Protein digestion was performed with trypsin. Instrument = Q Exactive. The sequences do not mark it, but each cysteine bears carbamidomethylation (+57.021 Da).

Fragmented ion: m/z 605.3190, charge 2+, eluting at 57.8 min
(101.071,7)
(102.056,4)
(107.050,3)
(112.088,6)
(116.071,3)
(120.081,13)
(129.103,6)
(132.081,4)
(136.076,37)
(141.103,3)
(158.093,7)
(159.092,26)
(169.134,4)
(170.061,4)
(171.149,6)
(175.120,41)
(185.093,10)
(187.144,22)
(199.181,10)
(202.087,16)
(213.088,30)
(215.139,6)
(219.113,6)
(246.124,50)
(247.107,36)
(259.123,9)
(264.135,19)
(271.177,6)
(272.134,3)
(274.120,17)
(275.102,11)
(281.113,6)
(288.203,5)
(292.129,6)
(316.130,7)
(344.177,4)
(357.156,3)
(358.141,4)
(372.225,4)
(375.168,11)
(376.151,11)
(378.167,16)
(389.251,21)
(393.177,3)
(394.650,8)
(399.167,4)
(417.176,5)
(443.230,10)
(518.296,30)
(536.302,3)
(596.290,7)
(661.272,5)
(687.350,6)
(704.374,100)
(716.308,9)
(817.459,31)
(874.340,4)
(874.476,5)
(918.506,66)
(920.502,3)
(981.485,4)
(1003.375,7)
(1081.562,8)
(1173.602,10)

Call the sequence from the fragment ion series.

The 2+ precursor ion, m/z 605.3190, has neutral mass 1208.623 Da.

y-ion series, C-terminus onward, starting at 19.018 (water plus a proton):
y1 175.120: +156.102 = R
y2 288.203: +113.083 = L/I
y3 389.251: +101.048 = T
y4 518.296: +129.045 = E
y5 704.374: +186.078 = W
y6 817.459: +113.085 = L/I
y7 918.506: +101.047 = T
y8 1081.562: +163.056 = Y
From the end of the y ladder to the whole peptide (MH+): 128.07 = Q

We read the b series from the N-terminus, starting from a proton (1.007):
b2 292.129: +291.122 = possibly Q + Y (order not shown)
b3 393.177: +101.048 = T

We match the spectrum to QYTIWETLR, calculated mass 1208.619 Da. These steps cannot tell L from I.

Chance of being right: 99%
Peaks accounted for: 101.07 is a1+, 102.06 is immonium E, 112.09 is immonium R-NH3, 136.08 is immonium Y, 158.09 is y1-NH3+, 159.09 is immonium W, 175.12 is y1+, 187.14 is int. TI-CO, 215.14 is int. TI, 264.14 is a2+, 271.18 is y2-NH3+, 274.12 is b2-H2O+, 275.10 is b2-NH3+, 288.20 is y2+, 292.13 is b2+, 316.13 is int. WE, 344.18 is y5-NH3++, 372.23 is y3-NH3+, 375.17 is b3-H2O+, 376.15 is b3-NH3+, 389.25 is y3+, 393.18 is b3+, 399.17 is int. WET-H2O, 417.18 is int. WET, 518.30 is y4+, 687.35 is y5-NH3+, 704.37 is y5+, 817.46 is y6+, 918.51 is y7+, 1081.56 is y8+